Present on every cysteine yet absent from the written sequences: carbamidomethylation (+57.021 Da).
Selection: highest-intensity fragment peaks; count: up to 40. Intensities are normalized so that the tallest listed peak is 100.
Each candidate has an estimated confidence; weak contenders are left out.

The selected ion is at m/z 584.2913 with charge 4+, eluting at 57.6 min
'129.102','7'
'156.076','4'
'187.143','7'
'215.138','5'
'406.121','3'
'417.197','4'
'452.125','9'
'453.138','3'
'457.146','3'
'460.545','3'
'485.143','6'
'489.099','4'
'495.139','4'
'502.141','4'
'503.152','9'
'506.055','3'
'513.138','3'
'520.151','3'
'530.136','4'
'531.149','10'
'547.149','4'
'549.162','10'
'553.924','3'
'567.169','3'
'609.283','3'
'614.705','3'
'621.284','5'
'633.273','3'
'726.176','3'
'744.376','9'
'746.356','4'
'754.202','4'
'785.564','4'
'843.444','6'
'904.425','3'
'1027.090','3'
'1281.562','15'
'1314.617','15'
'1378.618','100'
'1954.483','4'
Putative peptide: TILETGEVIPPM(ox)KEFPDQHH
P(correct): 0.90
Modifications: oxidation on M12
Chemical formula: C104H160N26O33S
Calculated monoisotopic mass: 2333.1362 Da
Precursor mass error: -0.0 ppm
Backbone bonds with an ion: 7 of 19
Measured neutral mass: 2333.136 Da
Interpreted peaks:
mz,ion
156.076,y1
187.143,a2
215.138,b2
633.273,y5
744.376,b7
746.356,y12^2+
843.444,b8
1281.562,y10
1314.617,y11-CH4SO
1378.618,y11

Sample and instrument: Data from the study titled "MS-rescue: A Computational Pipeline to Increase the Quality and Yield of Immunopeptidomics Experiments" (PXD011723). Sample source (organism): Homo sapiens. Sample details: strain: Jurkat; material: cells; health: T-cell acute lymphoblastic leukemia; treatment: lysis with sodium deoxycholate; dose: 0.25% (w/v); extract: HLA class I immunoprecipitation (W6/32); fraction: pooled odd fractions. Enzyme: none (no digestion step). The mass spectrometer was Orbitrap Fusion Lumos.